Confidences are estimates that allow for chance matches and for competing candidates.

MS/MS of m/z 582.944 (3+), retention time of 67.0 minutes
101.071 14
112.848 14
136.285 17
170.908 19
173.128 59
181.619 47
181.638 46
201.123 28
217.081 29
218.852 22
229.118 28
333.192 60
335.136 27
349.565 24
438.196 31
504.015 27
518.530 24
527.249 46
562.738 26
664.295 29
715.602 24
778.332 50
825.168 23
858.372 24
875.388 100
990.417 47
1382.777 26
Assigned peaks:
  333.192 y2
  664.295 y5
  778.332 y6
  875.388 y7
  438.196 y7(2+)
  990.417 y8
  201.123 b2
  858.372 y7-NH3
  527.249 b5-H2O
  173.128 a2
  217.081 internal SE
  229.118 internal EV
  101.071 imm. Q
Plausible peptides:
* TVQSEVIDPNSEDWK, 90%
Matched intensity: 60%
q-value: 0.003
Neutral mass: 1745.810 Da
Order taken from the database: T1-V2, Q3-I7, S11-D13, W14-K15

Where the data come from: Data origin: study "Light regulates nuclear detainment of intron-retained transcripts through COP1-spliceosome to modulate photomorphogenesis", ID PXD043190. Species sampled: Arabidopsis thaliana. Experimental condition: genotype: DCS2 overexpression (YFP tag); treatment: immunoprecipitation bait DCS2 (YFP tag). Peptides were produced with trypsin as the protease. These are HCD spectra acquired on Orbitrap Fusion.